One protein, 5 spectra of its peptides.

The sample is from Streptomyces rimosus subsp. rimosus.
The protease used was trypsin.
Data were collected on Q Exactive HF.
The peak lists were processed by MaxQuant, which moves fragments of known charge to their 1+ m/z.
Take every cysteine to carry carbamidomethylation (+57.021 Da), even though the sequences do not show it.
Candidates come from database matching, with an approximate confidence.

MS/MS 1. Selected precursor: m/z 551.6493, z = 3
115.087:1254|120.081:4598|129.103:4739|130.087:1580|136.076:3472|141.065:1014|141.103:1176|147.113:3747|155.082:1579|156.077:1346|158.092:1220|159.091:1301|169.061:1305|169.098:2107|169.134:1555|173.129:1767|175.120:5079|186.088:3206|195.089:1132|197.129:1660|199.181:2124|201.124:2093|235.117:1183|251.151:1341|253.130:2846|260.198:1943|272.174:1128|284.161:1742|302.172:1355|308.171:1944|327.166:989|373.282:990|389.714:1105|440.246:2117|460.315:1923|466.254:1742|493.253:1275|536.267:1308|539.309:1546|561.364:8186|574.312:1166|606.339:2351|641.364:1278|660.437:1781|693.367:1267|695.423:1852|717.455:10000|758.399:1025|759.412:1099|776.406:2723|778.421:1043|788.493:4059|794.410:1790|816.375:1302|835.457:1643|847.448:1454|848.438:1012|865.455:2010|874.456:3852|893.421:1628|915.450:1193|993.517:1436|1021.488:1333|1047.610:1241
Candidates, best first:
#1 ANLGHLSTAAGVTSLIK: 99%
Assignments: 147.11 -> y1 | 260.20 -> y2 | 373.28 -> y3 | 460.32 -> y4 | 561.36 -> y5 | 660.44 -> y6 | 717.46 -> y7 | 788.49 -> y8 | 1047.61 -> y11 | 186.09 -> b2 | 493.25 -> b5 | 606.34 -> b6 | 693.37 -> b7 | 794.41 -> b8 | 865.46 -> b9 | 993.52 -> b11 | 129.10 -> y1-H2O | 130.09 -> y1-NH3 | 169.06 -> b2-NH3 | 776.41 -> b8-H2O | 847.45 -> b9-H2O | 848.44 -> b9-NH3 | 158.09 -> a2 | 173.13 -> int(LS-CO) | 195.09 -> int(GH) | 201.12 -> int(LS) | 251.15 -> int(HL) | 284.16 -> int(LST-H2O) | 302.17 -> int(LST) | 308.17 -> int(LGH)

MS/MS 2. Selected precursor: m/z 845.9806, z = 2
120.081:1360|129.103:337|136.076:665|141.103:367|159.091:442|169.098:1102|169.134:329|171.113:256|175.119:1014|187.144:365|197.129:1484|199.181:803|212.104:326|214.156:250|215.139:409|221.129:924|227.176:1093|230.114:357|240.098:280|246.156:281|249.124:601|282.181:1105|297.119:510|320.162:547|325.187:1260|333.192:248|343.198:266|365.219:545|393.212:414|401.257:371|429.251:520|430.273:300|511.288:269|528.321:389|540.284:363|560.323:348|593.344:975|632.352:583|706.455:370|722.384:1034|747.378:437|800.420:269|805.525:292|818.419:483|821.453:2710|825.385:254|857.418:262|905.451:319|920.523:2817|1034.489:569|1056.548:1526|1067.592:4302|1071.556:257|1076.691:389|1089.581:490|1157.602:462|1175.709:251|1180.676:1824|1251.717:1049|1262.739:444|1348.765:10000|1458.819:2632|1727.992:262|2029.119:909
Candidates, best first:
#1 LTQPALFVVEYALAR: 99%
Assignments: 175.12 -> y1 | 246.16 -> y2 | 593.34 -> y5 | 722.38 -> y6 | 821.45 -> y7 | 920.52 -> y8 | 1067.59 -> y9 | 1180.68 -> y10 | 1251.72 -> y11 | 1348.77 -> y12 | 215.14 -> b2 | 343.20 -> b3 | 511.29 -> b5 | 1458.82 -> y13-H2O | 197.13 -> b2-H2O | 325.19 -> b3-H2O | 187.14 -> a2 | 141.10 -> int(PA-CO) | 169.10 -> int(PA) | 212.10 -> int(TQ-H2O) | 230.11 -> int(TQ) | 282.18 -> int(PAL) | 429.25 -> int(PALF) | 528.32 -> int(PALFV) | 120.08 -> Imm-F | 136.08 -> Imm-Y

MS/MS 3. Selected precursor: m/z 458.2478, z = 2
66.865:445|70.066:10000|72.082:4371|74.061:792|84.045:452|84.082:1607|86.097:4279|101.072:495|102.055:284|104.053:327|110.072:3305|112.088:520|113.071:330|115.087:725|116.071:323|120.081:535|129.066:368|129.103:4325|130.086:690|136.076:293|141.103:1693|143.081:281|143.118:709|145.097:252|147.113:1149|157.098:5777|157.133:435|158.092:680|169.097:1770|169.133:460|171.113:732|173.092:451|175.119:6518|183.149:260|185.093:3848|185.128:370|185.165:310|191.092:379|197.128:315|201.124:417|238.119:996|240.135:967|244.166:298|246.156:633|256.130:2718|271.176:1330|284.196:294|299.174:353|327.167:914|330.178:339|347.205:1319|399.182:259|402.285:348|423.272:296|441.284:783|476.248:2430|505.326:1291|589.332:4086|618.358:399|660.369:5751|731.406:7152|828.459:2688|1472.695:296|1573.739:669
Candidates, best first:
#1 SPAALETAR: 99%
Assignments: 175.12 -> y1 | 246.16 -> y2 | 347.21 -> y3 | 476.25 -> y4 | 589.33 -> y5 | 660.37 -> y6 | 731.41 -> y7 | 828.46 -> y8 | 185.09 -> b2 | 256.13 -> b3 | 327.17 -> b4 | 158.09 -> y1-NH3 | 330.18 -> y3-NH3 | 238.12 -> b3-H2O | 157.10 -> a2 | 299.17 -> a4 | 115.09 -> int(AA-CO) | 141.10 -> int(PA-CO) | 143.08 -> int(AA) | 145.10 -> int(TA-CO) | 157.13 -> int(AL-CO) | 169.10 -> int(PA) | 173.09 -> int(TA) | 185.13 -> int(AL) | 240.14 -> int(PAA) | 70.07 -> Imm-P | 74.06 -> Imm-T | 84.05 -> Imm-E-H2O | 86.10 -> Imm-L/I | 102.06 -> Imm-E | 112.09 -> Imm-R-NH3

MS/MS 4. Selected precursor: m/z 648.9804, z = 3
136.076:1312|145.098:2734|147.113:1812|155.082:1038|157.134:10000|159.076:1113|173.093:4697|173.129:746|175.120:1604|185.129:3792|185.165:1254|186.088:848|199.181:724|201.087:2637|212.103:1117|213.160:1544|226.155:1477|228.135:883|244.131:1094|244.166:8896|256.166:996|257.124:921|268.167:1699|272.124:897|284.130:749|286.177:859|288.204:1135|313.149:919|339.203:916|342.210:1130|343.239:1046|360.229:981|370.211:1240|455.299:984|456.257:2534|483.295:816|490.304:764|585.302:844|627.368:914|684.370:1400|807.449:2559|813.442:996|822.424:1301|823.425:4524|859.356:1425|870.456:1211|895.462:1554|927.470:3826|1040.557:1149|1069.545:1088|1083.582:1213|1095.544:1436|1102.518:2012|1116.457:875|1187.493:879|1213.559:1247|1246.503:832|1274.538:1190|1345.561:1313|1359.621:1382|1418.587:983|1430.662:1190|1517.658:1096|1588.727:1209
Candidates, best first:
#1 AITAASAEQCEWHFVPK: 99%
Assignments: 147.11 -> y1 | 244.17 -> y2 | 343.24 -> y3 | 490.30 -> y4 | 627.37 -> y5 | 813.44 -> y6 | 1102.52 -> y8 | 1359.62 -> y10 | 1430.66 -> y11 | 1588.73 -> y13 | 185.13 -> b2 | 286.18 -> b3 | 226.16 -> y2-H2O | 1213.56 -> y9-NH3 | 268.17 -> b3-H2O | 339.20 -> b4-H2O | 157.13 -> a2 | 244.13 -> int(TAA)

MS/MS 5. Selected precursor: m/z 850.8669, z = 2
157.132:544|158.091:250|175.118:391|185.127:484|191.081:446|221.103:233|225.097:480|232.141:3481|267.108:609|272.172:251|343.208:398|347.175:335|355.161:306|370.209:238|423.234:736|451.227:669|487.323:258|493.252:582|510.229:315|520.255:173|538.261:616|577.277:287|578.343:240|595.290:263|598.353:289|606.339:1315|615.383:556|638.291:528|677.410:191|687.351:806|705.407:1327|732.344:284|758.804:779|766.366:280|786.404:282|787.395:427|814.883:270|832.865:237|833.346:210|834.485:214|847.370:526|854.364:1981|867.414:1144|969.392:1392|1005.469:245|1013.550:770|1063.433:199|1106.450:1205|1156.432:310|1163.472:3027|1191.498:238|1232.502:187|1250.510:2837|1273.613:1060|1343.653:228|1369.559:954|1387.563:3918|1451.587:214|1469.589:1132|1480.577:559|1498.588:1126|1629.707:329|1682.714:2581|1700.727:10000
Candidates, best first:
#1 ALEHSGHDSEQYDGR: 99%
Assignments: 175.12 -> y1 | 232.14 -> y2 | 510.23 -> y4 | 638.29 -> y5 | 854.36 -> y7 | 969.39 -> y8 | 1106.45 -> y9 | 1163.47 -> y10 | 1250.51 -> y11 | 1387.56 -> y12 | 758.80 -> y13^2 | 1629.71 -> y14 | 185.13 -> b2 | 451.23 -> b4 | 538.26 -> b5 | 595.29 -> b6 | 732.34 -> b7 | 847.37 -> b8 | 1063.43 -> b10 | 1191.50 -> b11 | 1469.59 -> b13 | 158.09 -> y1-NH3 | 1232.50 -> y11-H2O | 1369.56 -> y12-H2O | 1498.59 -> y13-H2O | 520.26 -> b5-H2O | 577.28 -> b6-H2O | 1451.59 -> b13-H2O | 157.13 -> a2 | 423.23 -> a4 | 1700.73 -> parent | 225.10 -> int(HS) | 267.11 -> int(EH)

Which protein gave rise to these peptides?
Phthiocerol/phenolphthiocerol synthesis polyketide synthase type I PpsE (ppsE3, A0ABY3ZBR3).